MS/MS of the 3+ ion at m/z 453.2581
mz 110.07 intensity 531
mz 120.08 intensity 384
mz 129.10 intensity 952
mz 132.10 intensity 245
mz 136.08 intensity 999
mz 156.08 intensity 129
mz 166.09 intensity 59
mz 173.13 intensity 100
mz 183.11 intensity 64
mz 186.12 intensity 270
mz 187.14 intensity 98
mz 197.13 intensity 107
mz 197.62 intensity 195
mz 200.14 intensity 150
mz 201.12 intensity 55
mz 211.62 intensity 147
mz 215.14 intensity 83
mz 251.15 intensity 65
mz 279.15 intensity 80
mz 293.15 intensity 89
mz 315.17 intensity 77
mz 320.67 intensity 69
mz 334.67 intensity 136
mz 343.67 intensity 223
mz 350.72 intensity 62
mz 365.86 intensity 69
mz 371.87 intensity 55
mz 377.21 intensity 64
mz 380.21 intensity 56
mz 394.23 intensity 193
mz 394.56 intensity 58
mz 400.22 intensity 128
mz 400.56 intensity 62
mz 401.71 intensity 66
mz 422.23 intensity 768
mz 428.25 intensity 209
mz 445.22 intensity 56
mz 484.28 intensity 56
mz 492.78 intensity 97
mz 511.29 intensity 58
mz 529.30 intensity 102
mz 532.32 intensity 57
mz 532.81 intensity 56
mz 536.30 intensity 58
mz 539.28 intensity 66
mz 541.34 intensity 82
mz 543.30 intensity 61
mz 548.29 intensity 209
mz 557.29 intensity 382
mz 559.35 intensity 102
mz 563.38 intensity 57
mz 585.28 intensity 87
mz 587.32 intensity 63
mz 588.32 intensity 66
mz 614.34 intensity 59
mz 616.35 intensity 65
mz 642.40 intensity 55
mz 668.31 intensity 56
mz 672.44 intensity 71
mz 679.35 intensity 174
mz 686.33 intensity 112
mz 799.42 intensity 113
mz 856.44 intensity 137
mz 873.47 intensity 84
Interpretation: ARGHYTIGKEII [confident]
Modifications: none; Calculated monoisotopic mass: 1356.7514 Da; Mass error: +0.8 ppm; Share of listed intensity explained: 55%; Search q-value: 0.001; Precursor neutral mass: 1356.752 Da
Assignments:
- y1, 132.10
- b4, 422.23
- b4++, 211.62
- b5, 585.28
- b5++, 293.15
- b6, 686.33
- b6++, 343.67
- b7, 799.42
- b8, 856.44
- b9++, 492.78
- b10++, 557.29
- b6-H2O++, 334.67
- b10-H2O++, 548.29
- a4, 394.23
- int. GK, 186.12
- int. TI-CO, 187.14
- int. TI-H2O, 197.13
- int. TI, 215.14
- int. GKE, 315.17
- int. IGKE, 428.25
- H immonium, 110.07
- Y immonium, 136.08

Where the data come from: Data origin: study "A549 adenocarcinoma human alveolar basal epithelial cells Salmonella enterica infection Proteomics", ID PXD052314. The study covers Escherichia coli and Homo sapiens. A protease was not used on the sample before the peptides were measured. Precursors were fragmented using HCD; instrument: Orbitrap Exploris 480.